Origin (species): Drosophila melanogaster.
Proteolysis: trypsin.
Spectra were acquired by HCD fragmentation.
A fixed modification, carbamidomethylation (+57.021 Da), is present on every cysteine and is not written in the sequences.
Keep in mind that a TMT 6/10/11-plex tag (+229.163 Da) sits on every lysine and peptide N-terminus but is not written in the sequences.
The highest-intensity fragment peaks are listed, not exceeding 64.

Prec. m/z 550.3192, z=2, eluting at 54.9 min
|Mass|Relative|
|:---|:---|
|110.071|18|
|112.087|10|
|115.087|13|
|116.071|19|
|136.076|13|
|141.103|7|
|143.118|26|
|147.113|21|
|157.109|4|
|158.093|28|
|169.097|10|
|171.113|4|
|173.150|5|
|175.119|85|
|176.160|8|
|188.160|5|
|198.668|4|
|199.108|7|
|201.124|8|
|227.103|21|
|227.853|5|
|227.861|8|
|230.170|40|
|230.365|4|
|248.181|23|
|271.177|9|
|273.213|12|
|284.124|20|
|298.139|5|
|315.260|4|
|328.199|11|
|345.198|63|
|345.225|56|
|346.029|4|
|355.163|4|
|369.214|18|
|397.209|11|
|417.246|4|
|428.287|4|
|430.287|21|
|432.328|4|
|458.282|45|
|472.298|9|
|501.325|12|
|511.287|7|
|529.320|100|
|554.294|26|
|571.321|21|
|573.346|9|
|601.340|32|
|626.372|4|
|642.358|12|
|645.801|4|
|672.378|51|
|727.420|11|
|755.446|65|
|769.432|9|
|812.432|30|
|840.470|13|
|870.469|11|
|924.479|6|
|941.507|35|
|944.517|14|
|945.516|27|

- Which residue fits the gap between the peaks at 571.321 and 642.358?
  The interval measures 71.037 and matches alanine (A), residue mass 71.037.

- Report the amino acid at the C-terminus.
  R, that is, arginine.

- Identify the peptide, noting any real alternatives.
  1) DLAPEGIR - 0.99

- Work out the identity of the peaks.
  112.09,Imm-R-NH3
141.10,int(AP-CO)
143.12,int(GI-CO)
157.11,y1-H2O
158.09,y1-NH3
169.10,int(AP)
171.11,int(GI)
175.12,y1
199.11,int(PE-CO)
227.10,int(PE)
230.17,whole tag
271.18,y2-NH3
284.12,int(PEG)
298.14,int(APE)
328.20,y3-NH3
345.20,b1
345.23,y3
355.16,int(APEG)
397.21,int(PEGI)
430.29,a2
458.28,b2
501.33,a3
529.32,b3
554.29,y5-NH3
571.32,y5
626.37,b4
642.36,y6
755.45,y7
812.43,b6

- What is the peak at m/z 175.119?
  m/z 175.119 corresponds to y1, i.e. the last residue (R), charge 1+.